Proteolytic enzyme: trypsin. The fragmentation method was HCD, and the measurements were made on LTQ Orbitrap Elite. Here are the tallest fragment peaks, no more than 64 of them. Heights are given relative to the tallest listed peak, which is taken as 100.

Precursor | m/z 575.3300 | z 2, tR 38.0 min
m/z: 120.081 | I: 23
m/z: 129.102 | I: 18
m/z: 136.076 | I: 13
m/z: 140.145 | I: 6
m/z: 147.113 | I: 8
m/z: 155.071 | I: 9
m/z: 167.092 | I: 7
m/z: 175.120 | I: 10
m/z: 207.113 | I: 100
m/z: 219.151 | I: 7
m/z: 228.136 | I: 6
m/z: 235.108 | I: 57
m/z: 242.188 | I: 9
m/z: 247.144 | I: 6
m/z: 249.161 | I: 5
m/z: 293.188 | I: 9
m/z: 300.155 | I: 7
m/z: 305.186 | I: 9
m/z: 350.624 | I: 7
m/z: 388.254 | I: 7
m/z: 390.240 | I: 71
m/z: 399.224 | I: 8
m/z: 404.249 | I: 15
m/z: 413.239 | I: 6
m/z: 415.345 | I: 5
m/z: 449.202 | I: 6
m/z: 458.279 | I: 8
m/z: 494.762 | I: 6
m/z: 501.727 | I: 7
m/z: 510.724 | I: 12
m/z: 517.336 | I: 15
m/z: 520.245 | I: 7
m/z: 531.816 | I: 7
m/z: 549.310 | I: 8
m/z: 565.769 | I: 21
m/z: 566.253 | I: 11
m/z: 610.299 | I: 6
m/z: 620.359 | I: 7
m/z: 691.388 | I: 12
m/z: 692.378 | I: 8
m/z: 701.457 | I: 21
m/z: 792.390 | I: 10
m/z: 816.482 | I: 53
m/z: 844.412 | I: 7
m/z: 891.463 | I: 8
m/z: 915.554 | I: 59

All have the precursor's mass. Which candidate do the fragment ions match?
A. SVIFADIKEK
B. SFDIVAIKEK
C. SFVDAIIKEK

Option: C; peptide: SFVDAIIKEK. In terms of matched b and y ions, the counts are 4 for A, 7 for B and 11 for C.

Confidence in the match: very high
Assigned peaks: 120.081 [immonium F], 129.102 [y1-H2O], 147.113 [y1], 207.113 [a2], 219.151 [int(FV-CO)], 235.108 [b2], 242.188 [int(IK)], 247.144 [int(FV)], 300.155 [int(DAI)], 399.224 [int(VDAI)], 404.249 [y3], 413.239 [int(DAII)], 449.202 [b4], 458.279 [y8 2+], 517.336 [y4], 520.245 [b5], 531.816 [y9 2+], 701.457 [y6], 816.482 [y7], 915.554 [y8]